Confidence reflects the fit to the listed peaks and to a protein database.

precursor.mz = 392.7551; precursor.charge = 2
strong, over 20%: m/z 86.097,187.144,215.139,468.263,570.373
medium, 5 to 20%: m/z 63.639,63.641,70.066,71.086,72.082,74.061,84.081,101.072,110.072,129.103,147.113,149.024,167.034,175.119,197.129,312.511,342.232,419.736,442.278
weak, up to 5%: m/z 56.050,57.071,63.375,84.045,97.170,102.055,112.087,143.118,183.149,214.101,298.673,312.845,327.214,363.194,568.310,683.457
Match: TLGLRPK (confidence 0.90)
Elemental formula: C35H65N11O9
Calculated mass: 783.4967 Da
Share of listed intensity explained: 64%
Bonds covered: 3 of 6
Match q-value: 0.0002
Neutral mass: 783.496 Da
Order taken from the database: G3-P6
Annotated peaks: {"147.113": "y_1+", "570.373": "y_5+", "683.457": "y_6+", "342.232": "y_6++", "215.139": "b_2+", "129.103": "y_1-H2O+", "197.129": "b_2-H2O+", "74.061": "a_1+", "187.144": "a_2+", "327.214": "internal GLR", "70.066": "imm P", "84.081": "imm K-NH3", "86.097": "imm L/I", "112.087": "imm R-NH3"}

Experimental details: Organism: Drosophila melanogaster. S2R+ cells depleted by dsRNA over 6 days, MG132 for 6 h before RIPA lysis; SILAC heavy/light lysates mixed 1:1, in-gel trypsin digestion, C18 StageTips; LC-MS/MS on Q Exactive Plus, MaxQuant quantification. Sample conditions: strain: S2R+; material: cells; genotype: control knockdown (lacZ dsRNA). The peptides result from digestion with trypsin. Measured on Q Exactive Plus (HCD).